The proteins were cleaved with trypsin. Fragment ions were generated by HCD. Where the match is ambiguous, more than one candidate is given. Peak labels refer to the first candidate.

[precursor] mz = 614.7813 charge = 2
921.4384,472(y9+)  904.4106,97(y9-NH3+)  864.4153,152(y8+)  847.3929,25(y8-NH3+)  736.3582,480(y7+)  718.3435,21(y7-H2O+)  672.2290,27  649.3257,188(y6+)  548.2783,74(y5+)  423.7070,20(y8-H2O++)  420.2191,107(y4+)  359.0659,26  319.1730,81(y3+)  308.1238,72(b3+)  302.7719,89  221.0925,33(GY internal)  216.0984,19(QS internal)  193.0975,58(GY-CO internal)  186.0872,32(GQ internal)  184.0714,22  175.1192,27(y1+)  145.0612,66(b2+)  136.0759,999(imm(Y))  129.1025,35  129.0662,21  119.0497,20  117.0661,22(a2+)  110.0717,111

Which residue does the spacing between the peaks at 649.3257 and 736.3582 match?
The gap amounts to 87.0325; the matching residue is serine (S) at residue mass 87.0320.

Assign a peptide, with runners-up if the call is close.
* SGYGQSTQTGSR (0.99)

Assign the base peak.
For m/z 136.0759, the assignment is imm(Y): the immonium ion of tyrosine.

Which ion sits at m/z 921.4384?
m/z: 921.4384 | Ion: y9+ | Description: the last 9 residues (GQSTQTGSR), charge 1+